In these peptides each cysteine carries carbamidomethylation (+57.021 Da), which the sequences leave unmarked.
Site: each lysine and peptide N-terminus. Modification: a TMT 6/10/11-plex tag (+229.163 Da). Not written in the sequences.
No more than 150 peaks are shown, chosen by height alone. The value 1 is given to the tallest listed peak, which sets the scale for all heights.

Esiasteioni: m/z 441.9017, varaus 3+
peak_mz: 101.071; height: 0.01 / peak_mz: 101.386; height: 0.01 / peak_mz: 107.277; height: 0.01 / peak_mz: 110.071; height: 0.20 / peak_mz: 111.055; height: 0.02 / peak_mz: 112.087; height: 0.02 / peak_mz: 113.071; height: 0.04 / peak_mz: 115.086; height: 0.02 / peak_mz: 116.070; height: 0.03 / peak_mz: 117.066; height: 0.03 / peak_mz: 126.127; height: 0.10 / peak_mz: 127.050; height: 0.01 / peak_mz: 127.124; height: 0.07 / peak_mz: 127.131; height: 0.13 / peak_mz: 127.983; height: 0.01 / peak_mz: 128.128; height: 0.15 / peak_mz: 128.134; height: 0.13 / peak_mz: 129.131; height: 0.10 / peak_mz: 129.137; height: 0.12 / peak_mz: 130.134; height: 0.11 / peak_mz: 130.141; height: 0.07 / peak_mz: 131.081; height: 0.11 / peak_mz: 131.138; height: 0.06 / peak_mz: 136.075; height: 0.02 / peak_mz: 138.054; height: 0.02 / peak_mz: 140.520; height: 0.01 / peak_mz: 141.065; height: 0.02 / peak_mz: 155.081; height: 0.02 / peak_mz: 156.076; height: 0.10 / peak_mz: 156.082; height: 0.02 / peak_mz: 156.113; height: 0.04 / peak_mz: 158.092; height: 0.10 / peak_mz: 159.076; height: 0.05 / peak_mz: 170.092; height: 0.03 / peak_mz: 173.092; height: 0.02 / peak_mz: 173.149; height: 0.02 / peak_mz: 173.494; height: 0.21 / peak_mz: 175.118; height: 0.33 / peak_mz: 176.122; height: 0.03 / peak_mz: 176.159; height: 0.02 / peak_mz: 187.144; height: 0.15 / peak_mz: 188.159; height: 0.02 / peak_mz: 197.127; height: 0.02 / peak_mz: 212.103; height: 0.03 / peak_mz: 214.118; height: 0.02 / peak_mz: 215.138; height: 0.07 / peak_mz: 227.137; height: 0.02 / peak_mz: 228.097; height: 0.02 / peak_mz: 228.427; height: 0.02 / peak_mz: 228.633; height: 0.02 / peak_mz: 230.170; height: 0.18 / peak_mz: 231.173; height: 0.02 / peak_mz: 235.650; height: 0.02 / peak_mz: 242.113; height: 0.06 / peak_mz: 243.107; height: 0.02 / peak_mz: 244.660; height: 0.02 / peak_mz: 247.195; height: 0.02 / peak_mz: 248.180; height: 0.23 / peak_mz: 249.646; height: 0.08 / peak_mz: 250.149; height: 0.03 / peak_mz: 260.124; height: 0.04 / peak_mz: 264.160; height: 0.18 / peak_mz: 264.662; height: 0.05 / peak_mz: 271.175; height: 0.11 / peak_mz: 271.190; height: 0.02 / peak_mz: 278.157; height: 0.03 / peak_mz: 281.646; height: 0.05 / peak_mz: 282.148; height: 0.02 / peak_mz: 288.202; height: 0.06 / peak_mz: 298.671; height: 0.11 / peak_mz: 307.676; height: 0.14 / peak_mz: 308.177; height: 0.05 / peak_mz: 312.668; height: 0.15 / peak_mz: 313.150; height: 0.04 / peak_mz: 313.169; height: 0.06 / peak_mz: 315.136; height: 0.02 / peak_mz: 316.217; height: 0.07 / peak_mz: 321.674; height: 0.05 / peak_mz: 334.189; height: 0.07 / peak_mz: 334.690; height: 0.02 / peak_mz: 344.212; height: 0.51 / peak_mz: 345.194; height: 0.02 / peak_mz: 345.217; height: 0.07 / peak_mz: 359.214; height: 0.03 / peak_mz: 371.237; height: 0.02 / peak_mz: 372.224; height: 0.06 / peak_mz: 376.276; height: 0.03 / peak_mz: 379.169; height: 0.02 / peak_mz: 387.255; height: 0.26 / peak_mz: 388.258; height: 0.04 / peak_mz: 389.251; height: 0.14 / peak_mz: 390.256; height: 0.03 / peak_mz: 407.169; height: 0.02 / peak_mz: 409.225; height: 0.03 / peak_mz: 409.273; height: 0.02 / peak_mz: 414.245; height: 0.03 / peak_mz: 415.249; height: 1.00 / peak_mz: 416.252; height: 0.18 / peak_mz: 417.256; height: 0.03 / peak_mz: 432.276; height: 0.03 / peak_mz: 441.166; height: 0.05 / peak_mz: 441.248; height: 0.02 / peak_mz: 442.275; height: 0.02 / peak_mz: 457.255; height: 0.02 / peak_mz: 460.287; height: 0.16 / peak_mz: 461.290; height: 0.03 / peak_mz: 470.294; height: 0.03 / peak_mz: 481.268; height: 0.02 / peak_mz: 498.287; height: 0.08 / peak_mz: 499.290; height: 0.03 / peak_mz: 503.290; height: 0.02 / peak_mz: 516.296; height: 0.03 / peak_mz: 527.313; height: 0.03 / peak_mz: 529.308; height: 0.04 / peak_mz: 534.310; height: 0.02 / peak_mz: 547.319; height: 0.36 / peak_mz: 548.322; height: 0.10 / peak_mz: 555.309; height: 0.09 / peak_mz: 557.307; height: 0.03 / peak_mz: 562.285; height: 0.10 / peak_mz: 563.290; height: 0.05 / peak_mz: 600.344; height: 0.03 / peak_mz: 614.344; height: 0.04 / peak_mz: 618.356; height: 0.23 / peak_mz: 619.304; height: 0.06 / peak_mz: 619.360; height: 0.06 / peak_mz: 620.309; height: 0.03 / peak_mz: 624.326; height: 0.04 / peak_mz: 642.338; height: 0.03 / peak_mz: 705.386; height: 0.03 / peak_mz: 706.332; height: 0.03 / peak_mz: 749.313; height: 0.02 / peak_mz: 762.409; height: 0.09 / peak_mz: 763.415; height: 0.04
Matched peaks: y1 175.118, y2 288.202, y3 389.251, y4 460.287, y5 547.319, y6 618.356, y7 705.386, y8 762.409, b1 344.212, b2 415.249, b3 562.285, b4 619.304, b5 706.332, y1-NH3 158.092, y2-NH3 271.175, y3-H2O 371.237, y3-NH3 372.224, y4-H2O 442.275, y5-H2O 529.308, y6-H2O 600.344, b3-CH4SO 498.287, b4-CH4SO 555.309, b5-CH4SO 642.338, a1 316.217, a2 387.255, SA-CO internal 131.081, SA-H2O internal 141.065, AT-H2O internal 155.081, SA internal 159.076, AT internal 173.092, TI-CO internal 187.144, TI-H2O internal 197.127, TI internal 215.138, SAT-H2O internal 242.113, SAT internal 260.124, R-NH3 immonium 112.087, whole tag 230.170, reporter ion 126.127, reporter ion 127.124, reporter ion 127.131, reporter ion 128.128, reporter ion 128.134, reporter ion 129.131, reporter ion 129.137, reporter ion 130.134, reporter ion 130.141, reporter ion 131.138, y1 isotope 176.122, whole tag isotope 231.173, b1 isotope 345.217, a2 isotope 388.258, y3 isotope 390.256, b2 isotope 416.252, b2 2nd isotope 417.256, y4 isotope 461.290, b3-CH4SO isotope 499.290, y5 isotope 548.322, b3 isotope 563.290, y6 isotope 619.360, b4 isotope 620.309, y8 isotope 763.415
Matches:
1. NAM(+15.99)GSASATIR (99%)
Mods: oxidation on M3
Elemental formula: C50[13C]4H95N16[15N]O19S
Monoisotopic mass: 1322.6815 Da
Matched intensity: 68%
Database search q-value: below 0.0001
Order not shown by the fragments: none

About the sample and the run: The sample was taken from Sus scrofa domesticus. Sample conditions: strain: Large White; material: myocardial tissue. The protease here was trypsin. Peptides were fragmented with HCD and the spectra were recorded on Orbitrap Fusion.